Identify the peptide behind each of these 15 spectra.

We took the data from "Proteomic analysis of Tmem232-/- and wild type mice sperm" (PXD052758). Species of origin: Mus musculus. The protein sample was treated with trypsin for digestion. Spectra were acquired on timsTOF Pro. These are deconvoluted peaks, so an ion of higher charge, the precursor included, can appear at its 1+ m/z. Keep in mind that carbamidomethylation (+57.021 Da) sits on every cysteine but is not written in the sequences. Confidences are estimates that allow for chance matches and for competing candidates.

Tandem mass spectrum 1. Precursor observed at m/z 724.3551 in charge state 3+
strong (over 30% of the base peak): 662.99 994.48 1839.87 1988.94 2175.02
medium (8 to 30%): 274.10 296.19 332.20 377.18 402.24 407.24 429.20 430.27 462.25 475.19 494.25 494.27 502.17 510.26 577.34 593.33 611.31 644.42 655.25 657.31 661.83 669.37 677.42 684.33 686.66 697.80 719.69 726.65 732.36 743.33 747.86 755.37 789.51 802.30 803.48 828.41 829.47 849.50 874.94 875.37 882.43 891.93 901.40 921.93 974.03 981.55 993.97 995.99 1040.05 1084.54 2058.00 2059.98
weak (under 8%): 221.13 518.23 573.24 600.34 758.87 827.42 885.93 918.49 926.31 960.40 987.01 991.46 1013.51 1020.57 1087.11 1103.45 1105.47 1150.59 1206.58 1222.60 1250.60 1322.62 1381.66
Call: LAFGESLMTHAMTFTAVSEK [90%]
Calculated mass: 2170.0439 Da
Error: -0.2 ppm
Share of listed intensity explained: 23%
Identified fragments: 332.20: b3, 611.31: y11++, 661.83: y12++, 662.99: y18+++, 686.66: y19+++, 827.42: y15++, 891.93: y16++, 993.97: y18++, 1013.51: y9, 1084.54: y10, 1322.62: y12, 1839.87: y17, 2058.00: y19

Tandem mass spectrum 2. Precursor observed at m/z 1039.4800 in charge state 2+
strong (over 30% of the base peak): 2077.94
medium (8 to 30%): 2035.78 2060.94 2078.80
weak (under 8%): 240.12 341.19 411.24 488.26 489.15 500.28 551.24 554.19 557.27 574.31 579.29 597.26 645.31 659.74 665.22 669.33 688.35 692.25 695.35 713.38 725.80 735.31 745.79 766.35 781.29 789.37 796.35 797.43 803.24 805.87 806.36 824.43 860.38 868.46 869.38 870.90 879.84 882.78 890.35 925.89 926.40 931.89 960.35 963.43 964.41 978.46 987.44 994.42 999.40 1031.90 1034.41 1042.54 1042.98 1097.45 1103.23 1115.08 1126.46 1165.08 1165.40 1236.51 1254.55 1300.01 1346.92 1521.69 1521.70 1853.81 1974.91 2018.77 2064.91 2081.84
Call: NINQSGPLQYCDNYHVR [90%]
Calculated mass: 2076.9436 Da
Error: +0.9 ppm
Share of listed intensity explained: 49%
Identified fragments: 411.24: y3, 557.27: b5, 574.31: y4, 597.26: b6-NH3, 688.35: y5, 796.35: y13-NH3++, 824.43: b8, 860.38: y14-NH3++, 963.43: y7, 1126.46: y8, 1236.51: y9-H2O, 1254.55: y9, 1521.69: y12, 2077.94: p

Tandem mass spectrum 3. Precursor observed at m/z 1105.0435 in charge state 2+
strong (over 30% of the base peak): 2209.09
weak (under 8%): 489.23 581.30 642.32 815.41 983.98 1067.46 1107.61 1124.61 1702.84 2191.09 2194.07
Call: LETYYNATEPVISFYDKR [90%]
Calculated mass: 2208.0739 Da
Error: -0.7 ppm
Share of listed intensity explained: 93%
Identified fragments: 489.23: b4-H2O, 581.30: y4, 815.41: y6, 983.98: y16++, 1067.46: b9-H2O, 1124.61: y9, 1702.84: y14, 2209.09: p

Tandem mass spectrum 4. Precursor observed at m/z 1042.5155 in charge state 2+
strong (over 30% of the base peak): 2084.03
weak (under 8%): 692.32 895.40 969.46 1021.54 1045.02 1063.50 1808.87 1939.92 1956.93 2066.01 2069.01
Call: KFFQEEVIPHHTEWEK [90%]
Calculated mass: 2083.0163 Da
Error: +0.1 ppm
Share of listed intensity explained: 89%
Identified fragments: 969.46: b15++, 1021.54: b8, 1063.50: y8, 1808.87: b14, 2084.03: p

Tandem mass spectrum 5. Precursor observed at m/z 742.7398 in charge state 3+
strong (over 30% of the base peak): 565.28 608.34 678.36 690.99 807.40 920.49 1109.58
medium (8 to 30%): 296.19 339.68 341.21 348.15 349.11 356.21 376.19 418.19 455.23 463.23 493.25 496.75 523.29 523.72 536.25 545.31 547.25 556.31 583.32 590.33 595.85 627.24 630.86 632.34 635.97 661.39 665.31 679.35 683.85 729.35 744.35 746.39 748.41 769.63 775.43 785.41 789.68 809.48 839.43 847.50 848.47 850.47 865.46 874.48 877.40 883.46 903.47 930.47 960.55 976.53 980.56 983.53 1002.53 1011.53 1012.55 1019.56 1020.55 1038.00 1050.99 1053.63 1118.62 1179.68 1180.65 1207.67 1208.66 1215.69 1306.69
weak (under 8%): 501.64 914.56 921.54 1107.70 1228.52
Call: FKFPVTQYPVVLEIFNER [90%]
Calculated mass: 2225.1885 Da
Error: +4.1 ppm
Share of listed intensity explained: 35%
Identified fragments: 339.68: y5++, 565.28: y4, 608.34: y10++, 678.36: y5, 807.40: y6, 848.47: b7, 903.47: y7-NH3, 920.49: y7, 983.53: a8, 1002.53: y8-NH3, 1011.53: b8, 1019.56: y8, 1118.62: y9, 1207.67: b10, 1215.69: y10, 1306.69: b11

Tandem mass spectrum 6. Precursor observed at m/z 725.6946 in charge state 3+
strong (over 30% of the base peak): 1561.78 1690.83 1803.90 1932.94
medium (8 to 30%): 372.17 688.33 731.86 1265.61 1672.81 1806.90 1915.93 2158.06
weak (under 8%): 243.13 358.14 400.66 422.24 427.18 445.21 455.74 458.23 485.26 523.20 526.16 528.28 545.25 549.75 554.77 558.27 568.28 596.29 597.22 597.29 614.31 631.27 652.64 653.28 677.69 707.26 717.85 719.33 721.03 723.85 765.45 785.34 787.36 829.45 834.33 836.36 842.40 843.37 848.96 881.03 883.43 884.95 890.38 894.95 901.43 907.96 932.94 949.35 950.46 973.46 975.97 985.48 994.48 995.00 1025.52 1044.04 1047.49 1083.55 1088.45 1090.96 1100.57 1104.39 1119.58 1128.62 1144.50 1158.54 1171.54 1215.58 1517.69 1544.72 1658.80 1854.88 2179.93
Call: EIELEVSEIEREKDEAEK [90%]
Calculated mass: 2174.0590 Da
Error: +1.3 ppm
Share of listed intensity explained: 61%
Identified fragments: 243.13: b2, 372.17: b3, 458.23: y4-H2O, 485.26: b4, 528.28: internal EIER, 558.27: y9-H2O++, 596.29: b5-H2O, 614.31: b5, 688.33: y11++, 731.86: y12++, 950.46: b16++, 1544.72: y13-NH3, 1561.78: y13, 1672.81: y14-H2O, 1690.83: y14, 1803.90: y15, 1915.93: y16-NH3, 1932.94: y16

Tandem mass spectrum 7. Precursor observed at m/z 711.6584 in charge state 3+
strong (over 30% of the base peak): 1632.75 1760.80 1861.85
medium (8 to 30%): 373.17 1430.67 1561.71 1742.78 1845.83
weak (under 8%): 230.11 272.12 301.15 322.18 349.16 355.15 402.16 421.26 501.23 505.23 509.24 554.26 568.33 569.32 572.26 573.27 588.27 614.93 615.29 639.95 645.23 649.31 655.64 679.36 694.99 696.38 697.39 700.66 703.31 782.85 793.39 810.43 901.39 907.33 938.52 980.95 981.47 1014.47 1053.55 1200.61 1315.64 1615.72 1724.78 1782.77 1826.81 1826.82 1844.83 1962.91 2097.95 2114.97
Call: DGVTQAMDDFDKNQFVFR [99%]
Calculated mass: 2131.9633 Da
Error: -4.7 ppm
Share of listed intensity explained: 84%
Identified fragments: 230.11: internal TQ, 272.12: b3, 322.18: y2, 373.17: b4, 421.26: y3, 501.23: b5, 554.26: b6-H2O, 568.33: y4, 572.26: b6, 649.31: y10-H2O++, 679.36: y5-NH3, 696.38: y5, 703.31: b7, 793.39: y6-NH3, 810.43: y6, 938.52: y7, 980.95: y16++, 1053.55: y8, 1200.61: y9, 1315.64: y10, 1430.67: y11, 1561.71: y12, 1615.72: y13-NH3, 1632.75: y13, 1742.78: y14-H2O, 1760.80: y14, 1844.83: y15-NH3, 1861.85: y15

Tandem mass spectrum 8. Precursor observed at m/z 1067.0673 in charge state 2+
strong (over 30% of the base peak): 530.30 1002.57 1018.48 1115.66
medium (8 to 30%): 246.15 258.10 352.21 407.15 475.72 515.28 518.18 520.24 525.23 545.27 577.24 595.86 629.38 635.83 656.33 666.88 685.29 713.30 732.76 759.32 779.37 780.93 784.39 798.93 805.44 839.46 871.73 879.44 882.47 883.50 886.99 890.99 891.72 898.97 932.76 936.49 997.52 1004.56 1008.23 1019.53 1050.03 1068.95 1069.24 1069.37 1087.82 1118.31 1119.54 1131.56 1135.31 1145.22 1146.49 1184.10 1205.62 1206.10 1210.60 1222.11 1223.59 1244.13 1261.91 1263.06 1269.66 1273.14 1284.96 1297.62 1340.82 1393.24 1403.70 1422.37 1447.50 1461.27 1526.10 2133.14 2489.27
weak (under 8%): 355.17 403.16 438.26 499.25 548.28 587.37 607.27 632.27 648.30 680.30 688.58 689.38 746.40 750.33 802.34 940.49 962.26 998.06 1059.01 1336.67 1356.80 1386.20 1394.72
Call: SFGDLQEQILPYLVGVAQR [90%]
Calculated mass: 2132.1266 Da
Error: -3.1 ppm
Share of listed intensity explained: 28%
Identified fragments: 407.15: b4, 499.25: internal LQEQ, 520.24: b5, 530.30: y5, 629.38: y6, 648.30: b6, 759.32: b7-H2O, 798.93: y14-NH3++, 1002.57: y9, 1018.48: b9, 1115.66: y10, 1131.56: b10, 1210.60: b11-H2O, 1356.80: y12, 2133.14: p

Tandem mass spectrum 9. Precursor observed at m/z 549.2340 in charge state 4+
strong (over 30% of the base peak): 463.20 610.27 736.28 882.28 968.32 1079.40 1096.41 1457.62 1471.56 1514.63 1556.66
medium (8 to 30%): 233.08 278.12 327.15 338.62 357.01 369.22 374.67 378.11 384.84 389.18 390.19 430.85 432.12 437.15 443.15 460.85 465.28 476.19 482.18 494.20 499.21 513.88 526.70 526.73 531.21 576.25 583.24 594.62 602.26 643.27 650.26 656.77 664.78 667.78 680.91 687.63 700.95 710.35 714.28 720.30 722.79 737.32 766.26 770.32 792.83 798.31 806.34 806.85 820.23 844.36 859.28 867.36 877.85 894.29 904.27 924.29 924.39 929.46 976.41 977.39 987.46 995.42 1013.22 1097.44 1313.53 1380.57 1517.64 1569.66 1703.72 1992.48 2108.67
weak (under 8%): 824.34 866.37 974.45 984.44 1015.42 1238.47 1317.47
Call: HRECPGEERCCLFACGR [99%]
Calculated mass: 2192.9085 Da
Error: -0.7 ppm
Share of listed intensity explained: 31%
Identified fragments: 463.20: y4, 576.25: b9++, 583.24: b4, 610.27: y5, 664.78: y10++, 720.30: b6-NH3, 736.28: b11++, 737.32: b6, 792.83: b12++, 806.34: y13++, 866.37: b7, 877.85: y14-NH3++, 977.39: b8-H2O, 995.42: b8, 1457.62: y11, 1471.56: b11, 1514.63: y12

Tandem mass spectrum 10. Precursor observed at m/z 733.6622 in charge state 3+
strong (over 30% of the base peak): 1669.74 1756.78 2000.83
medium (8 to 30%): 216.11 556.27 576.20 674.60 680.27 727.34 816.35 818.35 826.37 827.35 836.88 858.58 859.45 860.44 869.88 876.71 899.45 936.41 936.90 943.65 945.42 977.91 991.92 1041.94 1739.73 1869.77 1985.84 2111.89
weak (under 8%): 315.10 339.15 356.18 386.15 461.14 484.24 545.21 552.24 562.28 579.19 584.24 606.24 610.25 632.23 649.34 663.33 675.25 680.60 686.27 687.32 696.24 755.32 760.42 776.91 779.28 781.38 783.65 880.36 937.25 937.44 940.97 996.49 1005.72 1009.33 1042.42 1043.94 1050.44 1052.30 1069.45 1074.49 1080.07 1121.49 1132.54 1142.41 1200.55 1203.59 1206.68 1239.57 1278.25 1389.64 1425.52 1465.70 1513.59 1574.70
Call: VVDESPSDMNEHSITCPGPK [90%]
Calculated mass: 2197.9620 Da
Error: +1.3 ppm
Share of listed intensity explained: 37%
Identified fragments: 826.37: y15-H2O++, 859.45: y8, 869.88: y16-H2O++, 991.92: y18-H2O++, 996.49: y9, 1041.94: y19-NH3++, 1050.44: y19++, 1239.57: y11, 1669.74: y15, 1739.73: y16-NH3, 1756.78: y16, 2000.83: y18

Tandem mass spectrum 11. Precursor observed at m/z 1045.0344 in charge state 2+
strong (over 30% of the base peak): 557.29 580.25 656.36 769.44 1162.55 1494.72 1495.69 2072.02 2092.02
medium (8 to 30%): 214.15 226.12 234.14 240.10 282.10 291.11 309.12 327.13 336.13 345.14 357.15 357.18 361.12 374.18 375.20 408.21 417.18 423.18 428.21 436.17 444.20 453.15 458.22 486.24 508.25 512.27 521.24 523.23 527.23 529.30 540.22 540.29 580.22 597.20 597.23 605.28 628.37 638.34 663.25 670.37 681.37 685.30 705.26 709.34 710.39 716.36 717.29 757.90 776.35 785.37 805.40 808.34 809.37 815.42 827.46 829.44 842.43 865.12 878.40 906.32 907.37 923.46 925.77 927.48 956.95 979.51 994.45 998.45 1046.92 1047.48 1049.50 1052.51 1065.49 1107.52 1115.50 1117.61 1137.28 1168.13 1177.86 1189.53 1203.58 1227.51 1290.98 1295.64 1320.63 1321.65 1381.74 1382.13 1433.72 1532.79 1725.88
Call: VSEQIVIGTPGTVLDWCSK [90%]
Calculated mass: 2088.0561 Da
Error: -0.9 ppm
Share of listed intensity explained: 34%
Identified fragments: 234.14: y2, 327.13: internal SEQ-H2O, 345.14: internal SEQ, 357.18: internal TPGT, 444.20: b4, 458.22: internal SEQI, 529.30: a5, 557.29: b5, 580.25: y4, 628.37: a6, 638.34: b6-H2O, 656.36: b6, 757.90: y14-H2O++, 769.44: b7, 1047.48: y9-H2O, 1065.49: y9, 1162.55: y10, 1320.63: y12, 1433.72: y13, 1532.79: y14

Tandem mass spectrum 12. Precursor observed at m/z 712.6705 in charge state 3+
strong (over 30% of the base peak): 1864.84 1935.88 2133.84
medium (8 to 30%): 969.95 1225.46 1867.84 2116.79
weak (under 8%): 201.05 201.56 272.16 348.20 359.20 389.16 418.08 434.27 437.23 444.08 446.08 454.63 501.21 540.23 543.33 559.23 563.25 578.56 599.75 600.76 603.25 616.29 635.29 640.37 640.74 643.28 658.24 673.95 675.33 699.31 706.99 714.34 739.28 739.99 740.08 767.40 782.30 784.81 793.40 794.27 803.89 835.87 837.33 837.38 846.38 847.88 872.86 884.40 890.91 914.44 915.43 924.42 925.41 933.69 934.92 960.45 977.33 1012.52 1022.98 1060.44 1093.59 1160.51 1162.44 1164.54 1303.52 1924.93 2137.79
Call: TVAPTSCPHSSPCNPALPSR [90%]
Calculated mass: 2134.9888 Da
Error: +0.4 ppm
Share of listed intensity explained: 47%
Identified fragments: 272.16: b3, 359.20: y3, 540.23: internal PCNPA, 543.33: y5, 563.25: b11++, 640.37: y6, 699.31: b7-H2O, 706.99: p-NH3+++, 884.40: y16++, 914.44: y8, 924.42: y17-NH3++, 1864.84: y17, 1935.88: y18

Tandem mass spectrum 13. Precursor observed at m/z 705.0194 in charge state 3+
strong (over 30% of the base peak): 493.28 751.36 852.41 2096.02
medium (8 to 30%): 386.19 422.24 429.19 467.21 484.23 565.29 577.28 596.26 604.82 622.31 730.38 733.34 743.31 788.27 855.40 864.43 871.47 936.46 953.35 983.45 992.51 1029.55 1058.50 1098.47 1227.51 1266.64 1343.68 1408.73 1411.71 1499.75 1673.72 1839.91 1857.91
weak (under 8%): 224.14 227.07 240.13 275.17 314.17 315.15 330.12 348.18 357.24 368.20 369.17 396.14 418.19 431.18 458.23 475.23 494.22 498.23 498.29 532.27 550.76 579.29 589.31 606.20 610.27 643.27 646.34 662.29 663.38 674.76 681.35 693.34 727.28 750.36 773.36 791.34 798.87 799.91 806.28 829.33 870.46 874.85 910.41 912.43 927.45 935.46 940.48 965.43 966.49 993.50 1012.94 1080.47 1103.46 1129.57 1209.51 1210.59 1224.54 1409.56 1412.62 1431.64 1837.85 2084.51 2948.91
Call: QKEEVGEALHDVDFQQLK [90%]
Calculated mass: 2112.0487 Da
Error: -5.9 ppm
Share of listed intensity explained: 10%
Identified fragments: 368.20: b3-H2O, 369.17: b3-NH3, 565.29: y9++, 663.38: y5, 750.36: y13++, 799.91: y14++, 864.43: y15++, 927.45: b16++, 966.49: b9-H2O, 992.51: y8, 1129.57: y9, 1499.75: y13

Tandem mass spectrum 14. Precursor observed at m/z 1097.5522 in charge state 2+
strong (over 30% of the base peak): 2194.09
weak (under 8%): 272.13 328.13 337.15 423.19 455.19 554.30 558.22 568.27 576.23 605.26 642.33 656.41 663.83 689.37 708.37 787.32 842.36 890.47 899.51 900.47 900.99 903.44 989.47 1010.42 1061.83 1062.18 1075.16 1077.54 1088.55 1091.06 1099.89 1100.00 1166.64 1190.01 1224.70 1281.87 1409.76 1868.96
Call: YYQLGCWGPGLPLYTLHR [90%]
Calculated mass: 2193.0830 Da
Error: +3.1 ppm
Share of listed intensity explained: 73%
Identified fragments: 455.19: b3, 568.27: b4, 689.37: y5, 899.51: y7, 1010.42: b8-H2O, 1088.55: p-H2O++, 1409.76: y12, 2194.09: p

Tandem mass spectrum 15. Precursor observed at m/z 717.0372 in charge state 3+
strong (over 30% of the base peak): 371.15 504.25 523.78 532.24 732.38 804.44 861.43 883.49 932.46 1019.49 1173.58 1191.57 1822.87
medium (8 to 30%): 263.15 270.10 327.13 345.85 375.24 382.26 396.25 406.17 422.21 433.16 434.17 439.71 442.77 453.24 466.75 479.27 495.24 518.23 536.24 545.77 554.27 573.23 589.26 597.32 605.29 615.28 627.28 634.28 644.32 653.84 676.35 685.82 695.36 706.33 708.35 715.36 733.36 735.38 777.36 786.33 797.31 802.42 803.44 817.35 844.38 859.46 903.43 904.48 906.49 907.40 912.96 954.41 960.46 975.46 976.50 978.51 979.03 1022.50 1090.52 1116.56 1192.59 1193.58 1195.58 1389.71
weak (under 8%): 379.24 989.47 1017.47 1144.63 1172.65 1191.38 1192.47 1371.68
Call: LLTPGDYVVTASAEGYHTVR [99%]
Calculated mass: 2148.0851 Da
Error: +2.2 ppm
Share of listed intensity explained: 34%
Identified fragments: 371.15: internal TPGD, 375.24: y3, 422.21: y7-H2O++, 532.24: internal PGDYV, 545.77: y10++, 597.32: b6, 695.36: y13++, 715.36: y6-NH3, 732.38: y6, 844.38: y7-NH3, 859.46: b8, 861.43: y7, 932.46: y8, 1019.49: y9, 1090.52: y10, 1173.58: y11-H2O, 1191.57: y11, 1371.68: y13-H2O, 1389.71: y13